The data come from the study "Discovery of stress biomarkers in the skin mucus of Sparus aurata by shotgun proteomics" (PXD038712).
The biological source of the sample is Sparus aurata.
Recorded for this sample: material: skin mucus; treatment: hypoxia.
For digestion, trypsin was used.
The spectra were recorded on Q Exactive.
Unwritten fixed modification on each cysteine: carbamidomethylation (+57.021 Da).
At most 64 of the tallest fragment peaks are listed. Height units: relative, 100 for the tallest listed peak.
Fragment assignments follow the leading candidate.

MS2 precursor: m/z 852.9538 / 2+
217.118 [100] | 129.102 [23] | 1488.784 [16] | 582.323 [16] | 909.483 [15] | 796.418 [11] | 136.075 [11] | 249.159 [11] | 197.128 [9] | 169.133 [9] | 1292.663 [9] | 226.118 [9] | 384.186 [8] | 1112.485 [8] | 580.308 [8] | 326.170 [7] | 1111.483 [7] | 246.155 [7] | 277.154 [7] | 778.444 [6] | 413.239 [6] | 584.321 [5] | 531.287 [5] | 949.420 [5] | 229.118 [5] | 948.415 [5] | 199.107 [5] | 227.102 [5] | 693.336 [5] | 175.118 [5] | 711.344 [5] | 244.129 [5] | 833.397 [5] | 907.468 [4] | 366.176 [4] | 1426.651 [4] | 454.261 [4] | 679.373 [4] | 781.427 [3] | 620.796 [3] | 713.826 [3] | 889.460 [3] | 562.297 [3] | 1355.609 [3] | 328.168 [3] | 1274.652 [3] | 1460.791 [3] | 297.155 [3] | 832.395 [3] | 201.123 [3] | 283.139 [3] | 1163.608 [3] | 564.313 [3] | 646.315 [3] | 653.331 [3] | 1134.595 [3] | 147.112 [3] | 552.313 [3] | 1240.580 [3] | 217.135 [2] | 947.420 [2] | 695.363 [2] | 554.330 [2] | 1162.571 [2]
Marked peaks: VP-CO internal (169.13), VP internal (197.13), y2-H2O (199.11), EV-CO internal (201.12), y2 (217.12), PQ internal (226.12), PE internal (227.10), EV internal (229.12), PQG internal (283.14), PEV internal (326.17), PVM internal (328.17), PQGT internal (384.19), y4 (413.24), KPEV internal (454.26), a6 (554.33), b6-H2O (564.31), PQGTPV internal (580.31), b6 (582.32), PEVPVM internal (653.33), b7 (679.37), b14++ (695.36), b8 (778.44), y8 (796.42), b9 (909.48), b11 (1134.60), b13-H2O (1274.65), b13 (1292.66), a15 (1460.79), b15 (1488.78)
Interpretation: GAKPEVPVMPQGTPVPT (99%)
Chemical formula: C76H125N19O23S
Theoretical neutral mass: 1703.8916 Da
Share of listed intensity explained: 62%
Bonds covered: 8 of 16
From protein: DNA-(apurinic or apyrimidinic site) lyase (rps3, A0A671UC86)
Organism: Sparus aurata
Neutral mass: 1703.893 Da
Peptide ends: one end was not made by the enzyme